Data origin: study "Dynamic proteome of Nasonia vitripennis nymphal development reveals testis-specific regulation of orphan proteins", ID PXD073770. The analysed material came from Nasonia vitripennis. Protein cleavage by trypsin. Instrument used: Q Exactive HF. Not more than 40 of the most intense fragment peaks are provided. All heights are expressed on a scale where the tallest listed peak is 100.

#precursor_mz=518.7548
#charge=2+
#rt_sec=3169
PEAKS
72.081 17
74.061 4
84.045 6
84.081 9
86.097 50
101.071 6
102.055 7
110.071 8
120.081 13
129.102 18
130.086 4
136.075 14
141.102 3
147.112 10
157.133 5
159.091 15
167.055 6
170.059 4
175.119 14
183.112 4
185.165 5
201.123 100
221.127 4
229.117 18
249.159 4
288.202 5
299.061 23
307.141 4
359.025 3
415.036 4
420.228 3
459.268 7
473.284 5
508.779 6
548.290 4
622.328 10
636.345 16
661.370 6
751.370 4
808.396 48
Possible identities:
1) DIGDYANLR	firm
Mods: none; Precursor error: -3.4 ppm; Cleavages seen: 6 of 8; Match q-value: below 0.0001; Protein match: Uncharacterized protein (A0A7M7PW38); Protein positions: 248-256; Order not fixed by the main ion series: D1-I2, A6-N7
Explained peaks: 175.119 (y1) | 288.202 (y2) | 473.284 (y4) | 636.345 (y5) | 751.370 (y6) | 808.396 (y7) | 229.117 (b2) | 201.123 (a2) | 86.097 (immonium L/I) | 136.075 (immonium Y)